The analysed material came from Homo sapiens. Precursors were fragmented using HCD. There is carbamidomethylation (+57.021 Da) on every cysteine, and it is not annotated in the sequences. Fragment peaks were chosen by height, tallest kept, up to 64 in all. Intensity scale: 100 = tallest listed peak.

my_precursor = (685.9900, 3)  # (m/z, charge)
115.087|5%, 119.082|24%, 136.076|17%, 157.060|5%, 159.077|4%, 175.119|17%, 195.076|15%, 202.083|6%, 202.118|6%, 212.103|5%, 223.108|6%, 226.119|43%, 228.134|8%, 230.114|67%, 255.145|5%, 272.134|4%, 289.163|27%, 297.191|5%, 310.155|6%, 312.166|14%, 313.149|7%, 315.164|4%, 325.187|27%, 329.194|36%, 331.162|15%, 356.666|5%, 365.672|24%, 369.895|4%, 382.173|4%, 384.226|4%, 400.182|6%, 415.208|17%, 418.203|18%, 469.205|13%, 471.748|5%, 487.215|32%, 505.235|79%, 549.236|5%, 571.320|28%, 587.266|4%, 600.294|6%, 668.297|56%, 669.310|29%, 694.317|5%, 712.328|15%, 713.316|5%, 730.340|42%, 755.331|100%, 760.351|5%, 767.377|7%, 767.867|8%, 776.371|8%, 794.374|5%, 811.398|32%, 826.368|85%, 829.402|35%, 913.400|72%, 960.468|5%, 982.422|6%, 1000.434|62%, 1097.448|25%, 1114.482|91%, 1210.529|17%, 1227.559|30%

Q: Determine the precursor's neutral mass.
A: From (m/z − 1.00728) × 3 we get 2054.948 Da.

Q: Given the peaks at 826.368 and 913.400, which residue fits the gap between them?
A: They sit 87.032 apart, and that matches serine (S) (residue mass 87.032).

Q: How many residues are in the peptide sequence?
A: 19 residues in total.

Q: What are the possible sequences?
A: TQTSSPQVLNSSASYSENR
Match probability: 99%
Alternatives: none

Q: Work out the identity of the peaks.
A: 175.119 y1+, 289.163 y2+, 418.203 y3+, 668.297 y5+, 755.331 y6+, 826.368 y7+, 913.400 y8+, 1000.434 y9+, 1114.482 y10+, 1227.559 y11+, 776.371 y14++, 230.114 b2+, 331.162 b3+, 730.340 b7+, 829.402 b8+, 272.134 y2-NH3+, 982.422 y9-H2O+, 1097.448 y10-NH3+, 549.236 y10-NH3++, 1210.529 y11-NH3+, 767.377 y14-H2O++, 767.867 y14-NH3++, 212.103 b2-H2O+, 313.149 b3-H2O+, 400.182 b4-H2O+, 487.215 b5-H2O+, 712.328 b7-H2O+, 713.316 b7-NH3+, 811.398 b8-H2O+, 202.118 a2+, 159.077 internal SA, 202.083 internal NS, 226.119 internal PQ, 228.134 internal QV, 315.164 internal LNS, 325.187 internal PQV, 136.076 Imm-Y